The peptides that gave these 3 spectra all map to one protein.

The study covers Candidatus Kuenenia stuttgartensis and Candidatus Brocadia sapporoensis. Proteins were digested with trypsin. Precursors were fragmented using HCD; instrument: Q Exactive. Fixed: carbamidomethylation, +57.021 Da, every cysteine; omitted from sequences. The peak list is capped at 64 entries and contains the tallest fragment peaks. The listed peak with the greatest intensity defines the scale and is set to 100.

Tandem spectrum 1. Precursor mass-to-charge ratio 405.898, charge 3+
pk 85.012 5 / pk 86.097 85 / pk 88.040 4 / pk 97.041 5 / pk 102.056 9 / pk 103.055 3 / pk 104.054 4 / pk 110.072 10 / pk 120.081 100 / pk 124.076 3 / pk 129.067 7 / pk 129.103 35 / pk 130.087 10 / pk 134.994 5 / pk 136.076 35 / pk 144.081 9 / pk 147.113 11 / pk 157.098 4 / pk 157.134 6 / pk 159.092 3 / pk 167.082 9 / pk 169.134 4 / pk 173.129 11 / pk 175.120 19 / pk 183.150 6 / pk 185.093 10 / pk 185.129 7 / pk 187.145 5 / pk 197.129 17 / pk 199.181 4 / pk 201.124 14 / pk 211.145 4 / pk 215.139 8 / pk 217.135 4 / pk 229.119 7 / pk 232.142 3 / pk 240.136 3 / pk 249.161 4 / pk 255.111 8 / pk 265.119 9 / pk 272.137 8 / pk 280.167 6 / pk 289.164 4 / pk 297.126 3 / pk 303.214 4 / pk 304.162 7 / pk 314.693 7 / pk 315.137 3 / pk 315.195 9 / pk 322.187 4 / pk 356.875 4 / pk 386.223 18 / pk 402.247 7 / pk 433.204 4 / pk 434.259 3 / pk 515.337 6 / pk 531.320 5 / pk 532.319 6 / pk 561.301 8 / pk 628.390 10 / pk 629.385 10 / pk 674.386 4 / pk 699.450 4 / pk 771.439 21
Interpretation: FPSLPLKEER, probability 0.99
Peak annotations: 175.120 [y1], 304.162 [y2], 433.204 [y3], 561.301 [y4], 674.386 [y5], 771.439 [y6], 386.223 [y6^2], 356.875 [y9^3], 217.135 [a2], 86.097 [L/I immonium], 102.056 [E immonium], 120.081 [F immonium]

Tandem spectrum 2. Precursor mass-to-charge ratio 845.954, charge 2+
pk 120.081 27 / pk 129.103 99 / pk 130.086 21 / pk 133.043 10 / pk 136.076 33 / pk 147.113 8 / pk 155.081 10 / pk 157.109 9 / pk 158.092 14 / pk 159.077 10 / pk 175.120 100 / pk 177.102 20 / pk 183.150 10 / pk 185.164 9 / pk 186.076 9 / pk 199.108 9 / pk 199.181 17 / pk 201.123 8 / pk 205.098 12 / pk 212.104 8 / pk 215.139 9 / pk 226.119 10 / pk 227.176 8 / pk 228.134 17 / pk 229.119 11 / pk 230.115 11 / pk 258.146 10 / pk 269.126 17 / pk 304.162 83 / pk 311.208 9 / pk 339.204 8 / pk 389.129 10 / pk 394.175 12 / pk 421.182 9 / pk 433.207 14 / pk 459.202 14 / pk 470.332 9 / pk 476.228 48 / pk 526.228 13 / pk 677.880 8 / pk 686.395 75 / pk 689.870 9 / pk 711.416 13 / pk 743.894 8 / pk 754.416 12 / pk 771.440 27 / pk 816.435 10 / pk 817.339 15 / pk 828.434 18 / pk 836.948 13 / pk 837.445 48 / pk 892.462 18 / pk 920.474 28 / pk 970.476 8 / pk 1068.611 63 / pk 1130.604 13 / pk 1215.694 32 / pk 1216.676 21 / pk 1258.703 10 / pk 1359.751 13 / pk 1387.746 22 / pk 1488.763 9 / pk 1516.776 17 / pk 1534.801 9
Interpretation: GFDRFPSLPLKEER, probability 0.99
Peak annotations: 175.120 [y1], 304.162 [y2], 433.207 [y3], 771.440 [y6], 1068.611 [y9], 686.395 [y11^2], 205.098 [b2], 476.228 [b4], 920.474 [b8], 1130.604 [b10], 1258.703 [b11], 1387.746 [b12], 1516.776 [b13], 157.109 [y1-18], 158.092 [y1-17], 754.416 [y6-17], 677.880 [y11-17^2], 459.202 [b4-17], 177.102 [a2], 1359.751 [a12], 836.948 [parent-18^2], 837.445 [parent-17^2], 201.123 [internal-SL], 258.146 [internal-KE], 120.081 [F immonium]

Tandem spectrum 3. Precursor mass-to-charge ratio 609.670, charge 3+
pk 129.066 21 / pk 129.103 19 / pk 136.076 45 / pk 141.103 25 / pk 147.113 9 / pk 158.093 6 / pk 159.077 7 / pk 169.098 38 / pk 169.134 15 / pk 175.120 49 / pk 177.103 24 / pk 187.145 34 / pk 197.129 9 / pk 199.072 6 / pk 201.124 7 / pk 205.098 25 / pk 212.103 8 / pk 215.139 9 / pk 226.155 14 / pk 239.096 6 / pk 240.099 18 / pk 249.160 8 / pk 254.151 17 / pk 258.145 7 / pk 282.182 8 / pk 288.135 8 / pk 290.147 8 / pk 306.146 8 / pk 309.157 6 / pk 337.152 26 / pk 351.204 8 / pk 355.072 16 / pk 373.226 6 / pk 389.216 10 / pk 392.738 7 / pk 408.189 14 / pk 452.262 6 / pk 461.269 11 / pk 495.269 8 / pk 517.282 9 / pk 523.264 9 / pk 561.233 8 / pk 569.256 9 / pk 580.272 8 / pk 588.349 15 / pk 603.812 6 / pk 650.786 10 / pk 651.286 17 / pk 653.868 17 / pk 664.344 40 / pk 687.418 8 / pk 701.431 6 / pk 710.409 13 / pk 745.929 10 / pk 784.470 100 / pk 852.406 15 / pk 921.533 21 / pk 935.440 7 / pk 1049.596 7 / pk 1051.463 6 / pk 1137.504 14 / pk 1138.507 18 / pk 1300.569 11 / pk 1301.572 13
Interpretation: (pyro)-QQPALSGLQHPVATLQR, probability 0.99
Peak annotations: 175.120 [y1], 588.349 [y5], 687.418 [y6], 784.470 [y7], 392.738 [y7^2], 921.533 [y8], 461.269 [y8^2], 1049.596 [y9], 653.868 [y12^2], 710.409 [y13^2], 745.929 [y14^2], 240.099 [b2], 337.152 [b3], 408.189 [b4], 158.093 [y1-17], 452.262 [y8-18^2], 212.103 [a2], 309.157 [a3], 258.145 [internal-LSG], 282.182 [internal-PAL]

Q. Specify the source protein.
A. Small heat shock protein C2 (hspC, Q1Q416, Kuenenia stuttgartiensis).

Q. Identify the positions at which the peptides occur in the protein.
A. QQPALSGLQHPVATLQR (14-30), GFDRFPSLPLKEER (42-55), FPSLPLKEER (46-55).

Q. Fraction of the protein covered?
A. 31 of 168 residues, which is 18%.